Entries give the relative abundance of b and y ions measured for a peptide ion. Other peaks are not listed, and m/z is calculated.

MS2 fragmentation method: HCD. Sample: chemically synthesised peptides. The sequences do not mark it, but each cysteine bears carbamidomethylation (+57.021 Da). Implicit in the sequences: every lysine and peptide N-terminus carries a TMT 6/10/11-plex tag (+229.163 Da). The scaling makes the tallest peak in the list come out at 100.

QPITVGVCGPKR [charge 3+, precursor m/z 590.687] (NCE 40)
175.1190	70	y1
315.2184	4	y3 2+
343.7292	7	y4 2+
358.2288	92	b1
423.7445	5	y5 2+
455.2816	5	b2
501.7894	6	y7 2+
551.3237	5	y8 2+
568.3656	13	b3
601.8475	23	y9 2+
658.3895	11	y10 2+
669.4133	38	b4
686.4510	6	y4
706.9159	100	y11 2+
825.5032	29	b6
846.4818	16	y5
945.5501	8	y6
1002.5716	37	y7
1084.6022	6	b8
1101.6400	12	y8
1202.6877	31	y9
1238.6765	5	b10
1315.7717	6	y10
1412.8245	14	y11

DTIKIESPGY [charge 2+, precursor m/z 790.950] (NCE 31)
239.1026	2	y2
336.1554	28	y3
345.1971	15	b1
423.1874	9	y4
446.2448	8	b2
515.3391	20	b5 2+
559.3289	8	b3
579.8604	99	b6 2+
623.3764	100	b7 2+
671.9028	6	b8 2+
700.4135	25	b9 2+
916.5868	8	b4
1022.5720	9	y7
1029.6709	6	b5
1135.6560	4	y8
1158.7135	14	b6
1236.7037	9	y9
1245.7455	15	b7

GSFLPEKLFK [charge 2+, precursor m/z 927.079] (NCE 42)
287.1917	16	b1
374.2237	66	b2
376.2757	43	y1
521.2921	100	b3
523.3442	32	y2
609.3683	9	b7 2+
610.3943	17	y6 2+
634.3762	68	b4
636.4282	20	y3
666.9364	4	y7 2+
860.4716	13	b6
993.6861	13	y4
1217.7294	8	b7
1219.7815	39	y6
1330.8135	7	b8
1332.8655	4	y7

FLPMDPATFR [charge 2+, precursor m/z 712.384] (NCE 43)
175.1190	17	y1
322.1874	3	y2
377.2386	51	b1
423.2350	2	y3
490.3227	25	b2
494.2722	1	y4
587.3754	1	b3
591.3250	100	y5
718.4160	3	b4
833.4429	17	b5
934.4451	4	y8
1047.5292	1	y9

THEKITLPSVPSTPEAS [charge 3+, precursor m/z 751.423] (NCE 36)
106.0499	4	y1
177.0870	6	y2
306.1296	3	y3
331.2179	5	b1
403.1823	45	y4
468.2768	2	b2
477.7923	8	b4 2+
504.2300	4	y5
534.3343	15	b5 2+
584.8582	42	b6 2+
597.3194	5	b3
641.4002	100	b7 2+
688.3148	6	y7
689.9266	11	b8 2+
733.4426	80	b9 2+
782.9768	64	b10 2+
831.5032	2	b11 2+
875.0192	6	b12 2+
925.5430	3	b13 2+
954.5773	4	b4
1067.6614	5	b5
1168.7090	6	b6
1281.7931	15	b7
1465.8779	2	b9
1564.9463	3	b10

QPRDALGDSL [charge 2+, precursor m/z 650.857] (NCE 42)
132.1019	21	y1
219.1339	28	y2
358.2288	86	b1
399.2270	14	b5 2+
455.2816	3	b2
455.7690	7	b6 2+
484.2798	10	b7 2+
504.2664	1	y5
541.7932	100	b8 2+
575.3035	1	y6
585.3093	8	b9 2+
611.3827	1	b3
797.4467	3	b5
943.4843	16	y9
967.5522	2	b7
1082.5792	6	b8

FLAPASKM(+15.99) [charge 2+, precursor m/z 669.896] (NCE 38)
377.2386	87	b1
389.7202	3	y5 2+
490.3227	85	b2
523.3112	3	y2
561.3598	100	b3
587.3734	20	b7 2+
610.3431	4	y3
658.4125	2	b4
681.3802	2	y4
729.4497	8	b5
778.4330	26	y5
816.4817	6	b6
849.4702	8	y6
962.5542	7	y7

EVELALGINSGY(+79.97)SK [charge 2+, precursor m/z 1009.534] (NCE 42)
359.2128	79	b1
376.2757	47	y1
458.2812	40	b2
463.3078	22	y2
587.3238	100	b3
700.4079	54	b4
706.3374	3	y3
763.3589	11	y4
771.4450	55	b5
850.3909	11	y5
884.5291	14	b6
941.5505	17	b7
964.4338	7	y6
1134.5394	7	y8
1168.6775	4	b9
1247.6234	4	y9

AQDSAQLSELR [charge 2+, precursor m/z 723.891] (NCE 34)
175.1190	61	y1
288.2030	100	y2
301.2073	40	b1
417.2456	4	y3
429.2659	21	b2
504.2776	7	y4
544.2928	94	b3
617.3617	7	y5
631.3249	15	b4
702.3620	26	b5
745.4203	6	y6
816.4574	8	y7
830.4205	52	b6
903.4894	81	y8
943.5046	21	b7
1018.5164	18	y9
1030.5366	13	b8
1146.5750	21	y10
1159.5792	36	b9
1272.6633	16	b10

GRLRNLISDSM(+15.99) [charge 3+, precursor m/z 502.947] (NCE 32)
166.0532	26	y1
253.0853	11	y2
356.7426	2	b4 2+
413.7641	4	b5 2+
526.8481	9	b7 2+
570.3641	9	b8 2+
627.8776	100	b9 2+
671.3936	28	b10 2+

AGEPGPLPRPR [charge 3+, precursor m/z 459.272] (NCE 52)
175.1190	31	y1
263.1664	5	y4 2+
272.1717	34	y2
301.2073	33	b1
358.2288	55	b2
368.2348	7	y6 2+
396.7456	2	y7 2+
445.2720	3	y8 2+
487.2714	100	b3
525.3256	7	y4
538.3040	2	y10 2+
584.3242	19	b4
638.4097	2	y5
641.3456	28	b5
735.4624	1	y6
792.4839	2	y7
889.5366	2	y8

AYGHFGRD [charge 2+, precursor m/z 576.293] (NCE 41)
301.2073	33	b1
329.6791	40	b4 2+
347.1674	9	y3
431.7241	9	b6 2+
464.2707	24	b2
494.2358	8	y4
509.7747	9	b7 2+
521.2921	100	b3
658.3510	59	b4
688.3162	12	y6
851.3795	26	y7

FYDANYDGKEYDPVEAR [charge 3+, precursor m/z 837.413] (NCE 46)
175.1190	49	y1
246.1561	61	y2
375.1987	4	y3
377.2386	25	b1
474.2671	3	y4
540.3019	10	b2
571.3198	100	y5
655.3289	45	b3
726.3660	8	b4
840.4089	9	b5
849.4101	1	y7
1003.4723	1	b6
1118.4993	3	b7
1175.5206	1	b8

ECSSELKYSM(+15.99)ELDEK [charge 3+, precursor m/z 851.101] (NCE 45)
359.2128	69	b1
376.2757	69	y1
505.3183	95	y2
519.2435	30	b2
606.2755	24	b3
620.3453	22	y3
646.8497	32	b7 2+
693.3075	29	b4
728.3813	7	b8 2+
733.4293	21	y4
771.8973	9	b9 2+
822.3501	100	b5
862.4719	13	y5
935.4341	47	b6